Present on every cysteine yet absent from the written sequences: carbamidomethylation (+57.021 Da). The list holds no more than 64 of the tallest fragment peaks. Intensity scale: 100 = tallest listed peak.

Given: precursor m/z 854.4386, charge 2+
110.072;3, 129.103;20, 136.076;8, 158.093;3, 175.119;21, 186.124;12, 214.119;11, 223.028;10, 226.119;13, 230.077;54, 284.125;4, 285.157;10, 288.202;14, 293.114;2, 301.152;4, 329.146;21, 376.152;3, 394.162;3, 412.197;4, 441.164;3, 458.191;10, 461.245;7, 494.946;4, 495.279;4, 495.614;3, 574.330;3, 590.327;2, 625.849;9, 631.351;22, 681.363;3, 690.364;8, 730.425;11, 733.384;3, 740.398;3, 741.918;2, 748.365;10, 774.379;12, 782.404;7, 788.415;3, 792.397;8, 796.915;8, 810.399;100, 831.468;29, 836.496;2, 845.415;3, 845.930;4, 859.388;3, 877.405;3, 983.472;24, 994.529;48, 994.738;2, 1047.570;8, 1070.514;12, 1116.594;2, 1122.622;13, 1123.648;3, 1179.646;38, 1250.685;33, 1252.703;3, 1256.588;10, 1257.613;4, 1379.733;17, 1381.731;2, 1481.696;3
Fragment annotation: 175.119 (y1+), 461.245 (y4+), 574.330 (y5+), 631.351 (y6+), 730.425 (y7+), 831.468 (y8+), 994.529 (y9+), 1122.622 (y10+), 1179.646 (y11+), 590.327 (y11++), 1250.685 (y12+), 625.849 (y12++), 1379.733 (y13+), 690.364 (y13++), 796.915 (y15++), 230.077 (b2+), 329.146 (b3+), 458.191 (b4+), 877.405 (b8+), 158.093 (y1-NH3+), 681.363 (y13-H2O++), 788.415 (y15-NH3++), 441.164 (b4-NH3+), 859.388 (b8-H2O+), 301.152 (a3+), 845.930 (p-NH3++), 186.124 (internal-GK), 214.119 (internal-NV), 136.076 (imm(Y))
Rank 1: N(+0.98)NVEAGKYTVGLGQTR
Probability: 0.80
Other contenders: NN(+0.98)VEAGKYTVGLGQTR 0.20
Source protein: Hydroxymethylglutaryl-CoA synthase, mitochondrial (HMGCS2, P54868); Observed mass: 1706.863 Da

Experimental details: The biological material was derived from Homo sapiens. The sample: material: liver tissue; method: LC-MS/MS, Q Exactive HF. Fragmented by HCD.